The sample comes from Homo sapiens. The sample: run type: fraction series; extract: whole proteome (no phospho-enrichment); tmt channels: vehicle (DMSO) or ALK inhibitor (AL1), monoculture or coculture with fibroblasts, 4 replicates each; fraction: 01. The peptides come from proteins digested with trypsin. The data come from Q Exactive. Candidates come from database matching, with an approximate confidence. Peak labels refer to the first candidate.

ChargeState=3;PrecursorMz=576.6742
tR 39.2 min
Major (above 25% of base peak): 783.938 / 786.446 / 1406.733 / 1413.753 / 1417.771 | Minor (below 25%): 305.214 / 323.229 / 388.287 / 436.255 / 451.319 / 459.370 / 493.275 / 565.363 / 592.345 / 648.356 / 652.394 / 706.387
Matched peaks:
- 451.319: y1
- 565.363: y2
- 652.394: y3
- 436.255: b1
- 493.275: b2
- 592.345: b3
- 706.387: b4
- 305.214: whole tag
Best candidate: [+304.2071]-MGVNLTRSNK[+304.2071] (99%)
Modifications: a TMTpro tag on the N-terminus and a TMTpro tag on K10
Elemental formula: C61[13C]14H132N18[15N]4O21S
Calculated monoisotopic mass: 1727.0009 Da
Bond coverage: 7 of 9
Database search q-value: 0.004
From protein: Pyrroline-5-carboxylate reductase 2 (PYCR2, Q96C36)
Position in protein: 48-57
Organism: Homo sapiens
Order not shown by the fragments: L5-R7